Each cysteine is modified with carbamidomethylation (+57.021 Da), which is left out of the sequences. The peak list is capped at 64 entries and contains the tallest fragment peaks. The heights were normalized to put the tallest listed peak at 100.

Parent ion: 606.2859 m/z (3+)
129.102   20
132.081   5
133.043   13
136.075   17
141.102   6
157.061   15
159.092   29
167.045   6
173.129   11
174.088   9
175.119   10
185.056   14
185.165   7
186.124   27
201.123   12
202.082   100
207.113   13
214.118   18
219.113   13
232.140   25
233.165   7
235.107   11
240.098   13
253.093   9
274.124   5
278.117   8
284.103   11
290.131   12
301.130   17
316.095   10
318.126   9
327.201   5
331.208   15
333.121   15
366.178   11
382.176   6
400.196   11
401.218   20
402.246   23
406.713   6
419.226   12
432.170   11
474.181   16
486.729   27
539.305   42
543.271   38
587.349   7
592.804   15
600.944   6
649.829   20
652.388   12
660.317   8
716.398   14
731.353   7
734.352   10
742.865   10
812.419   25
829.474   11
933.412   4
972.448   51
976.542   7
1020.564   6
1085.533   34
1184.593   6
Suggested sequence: SNMWNVICCIHAVGR
Estimated probability: 99%
Runners-up: none close
Calculated monoisotopic mass: 1815.8331 Da; Precursor error: +1.5 ppm; Share of listed intensity explained: 68%; Bond coverage: 13 of 14; Protein: Calponin-homology (CH) domain-containing protein (NEMVEDRAFT_v1g88915, A7RPB8); Position in protein: 116-130; Protein's organism: Nematostella vectensis; Precursor neutral mass: 1815.836 Da; Order not fixed by the main ion series: S1-N2
Fragment ions:
129.102   20 <none>
132.081   5 <none>
133.043   13 <immonium C(cam)>
136.075   17 <none>
141.102   6 <none>
157.061   15 <none>
159.092   29 <immonium W>
167.045   6 <none>
173.129   11 <none>
174.088   9 <a2>
175.119   10 <y1>
185.056   14 <b2-NH3>
185.165   7 <none>
186.124   27 <internal NV-CO>
201.123   12 <none>
202.082   100 <b2>
207.113   13 <none>
214.118   18 <internal NV>
219.113   13 <none>
232.140   25 <y2>
233.165   7 <none>
235.107   11 <none>
240.098   13 <none>
253.093   9 <none>
274.124   5 <internal IC>
278.117   8 <none>
284.103   11 <none>
290.131   12 <internal MW-CO>
301.130   17 <internal WN>
316.095   10 <b3-NH3>
318.126   9 <internal MW>
327.201   5 <internal NVI>
331.208   15 <y3>
333.121   15 <b3>
366.178   11 <none>
382.176   6 <none>
400.196   11 <internal WNV>
401.218   20 <none>
402.246   23 <y4>
406.713   6 <y7++>
419.226   12 <none>
432.170   11 <internal NMW>
474.181   16 <none>
486.729   27 <y8++>
539.305   42 <y5>
543.271   38 <y9++>
587.349   7 <none>
592.804   15 <y10++>
600.944   6 <none>
649.829   20 <y11++>
652.388   12 <y6>
660.317   8 <none>
716.398   14 <none>
731.353   7 <none>
734.352   10 <y12-NH3++>
742.865   10 <y12++>
812.419   25 <y7>
829.474   11 <none>
933.412   4 <none>
972.448   51 <y8>
976.542   7 <none>
1020.564   6 <none>
1085.533   34 <y9>
1184.593   6 <y10>

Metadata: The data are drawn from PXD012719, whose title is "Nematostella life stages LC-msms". Sample: Nematostella vectensis. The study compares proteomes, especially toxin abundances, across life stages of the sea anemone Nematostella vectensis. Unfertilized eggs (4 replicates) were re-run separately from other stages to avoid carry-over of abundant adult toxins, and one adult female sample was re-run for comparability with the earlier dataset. The proteins had been digested by trypsin. These are HCD spectra acquired on Q Exactive.